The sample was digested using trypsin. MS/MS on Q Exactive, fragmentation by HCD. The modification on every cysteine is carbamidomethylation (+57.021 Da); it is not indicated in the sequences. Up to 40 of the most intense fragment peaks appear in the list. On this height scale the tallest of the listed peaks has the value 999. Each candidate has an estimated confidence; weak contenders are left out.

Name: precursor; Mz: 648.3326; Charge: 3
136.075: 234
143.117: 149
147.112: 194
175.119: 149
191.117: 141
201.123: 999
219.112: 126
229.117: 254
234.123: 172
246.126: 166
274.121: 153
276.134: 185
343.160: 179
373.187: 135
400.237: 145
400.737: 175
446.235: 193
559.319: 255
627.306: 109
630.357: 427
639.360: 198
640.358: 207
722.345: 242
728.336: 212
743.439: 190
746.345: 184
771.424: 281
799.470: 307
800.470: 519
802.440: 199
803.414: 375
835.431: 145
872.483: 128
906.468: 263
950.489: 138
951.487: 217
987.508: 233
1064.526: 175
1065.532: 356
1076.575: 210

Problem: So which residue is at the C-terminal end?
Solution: Lysine [K].

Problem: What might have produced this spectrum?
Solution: CLVTGGTGPLDELAINGQK (0.99)

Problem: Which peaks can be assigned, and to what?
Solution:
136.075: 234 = ?
143.117: 149 = ?
147.112: 194 = y1
175.119: 149 = ?
191.117: 141 = ?
201.123: 999 = ?
219.112: 126 = ?
229.117: 254 = ?
234.123: 172 = ?
246.126: 166 = a2
274.121: 153 = b2
276.134: 185 = ?
343.160: 179 = ?
373.187: 135 = b3
400.237: 145 = ?
400.737: 175 = ?
446.235: 193 = y4
559.319: 255 = y5
627.306: 109 = ?
630.357: 427 = y6
639.360: 198 = ?
640.358: 207 = ?
722.345: 242 = ?
728.336: 212 = b8-H2O
743.439: 190 = y7
746.345: 184 = b8
771.424: 281 = ?
799.470: 307 = ?
800.470: 519 = ?
802.440: 199 = ?
803.414: 375 = ?
835.431: 145 = y17(2+)
872.483: 128 = y8
906.468: 263 = ?
950.489: 138 = ?
951.487: 217 = ?
987.508: 233 = y9
1064.526: 175 = ?
1065.532: 356 = ?
1076.575: 210 = ?

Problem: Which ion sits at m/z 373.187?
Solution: At m/z 373.187: b3, corresponding to the first 3 residues (CLV), charge 1+.